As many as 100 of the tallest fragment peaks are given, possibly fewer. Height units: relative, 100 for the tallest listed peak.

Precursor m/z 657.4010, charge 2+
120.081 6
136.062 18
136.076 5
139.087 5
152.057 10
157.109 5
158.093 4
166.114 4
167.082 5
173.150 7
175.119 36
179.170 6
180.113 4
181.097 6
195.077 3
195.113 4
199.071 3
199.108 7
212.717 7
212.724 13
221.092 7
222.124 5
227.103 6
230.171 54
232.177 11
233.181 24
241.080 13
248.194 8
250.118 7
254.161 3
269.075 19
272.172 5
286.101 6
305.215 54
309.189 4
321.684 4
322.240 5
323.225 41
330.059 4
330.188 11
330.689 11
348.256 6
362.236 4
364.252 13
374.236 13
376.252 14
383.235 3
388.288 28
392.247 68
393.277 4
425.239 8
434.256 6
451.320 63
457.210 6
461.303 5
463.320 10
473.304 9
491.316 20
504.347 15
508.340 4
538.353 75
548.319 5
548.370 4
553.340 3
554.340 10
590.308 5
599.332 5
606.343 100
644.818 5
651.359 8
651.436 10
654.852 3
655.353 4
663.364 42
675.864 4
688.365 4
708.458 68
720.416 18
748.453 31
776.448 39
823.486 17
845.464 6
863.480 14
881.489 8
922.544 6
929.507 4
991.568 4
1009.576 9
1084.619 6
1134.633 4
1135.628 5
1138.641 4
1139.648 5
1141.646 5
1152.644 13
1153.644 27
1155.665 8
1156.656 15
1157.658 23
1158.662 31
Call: [+304.2071]-SVDGISK[+304.2071] 99%
Elemental formula: C45[13C]14H102N10[15N]4O18
Error: +2.0 ppm
Intensity explained: 45%
Bond coverage: 6 of 6
Residues the ladder does not order: none
Peak labels:
ion	m/z
b3	606.343
y2	538.353
b1	392.247
y4	708.458
y1	451.320
tag ion	305.215
b4	663.364
b5	776.448
a5	748.453
b2	491.316
y5	823.486
b6	863.480
a1	364.252
y3	651.436
a2	463.320
b2-H2O	473.304
b6-H2O	845.464

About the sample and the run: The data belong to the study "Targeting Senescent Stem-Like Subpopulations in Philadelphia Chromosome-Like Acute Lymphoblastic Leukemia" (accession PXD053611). Sampled organism(s): Mus musculus. Proteolysis: trypsin. MS instrument: Q Exactive HF | fragmentation: HCD.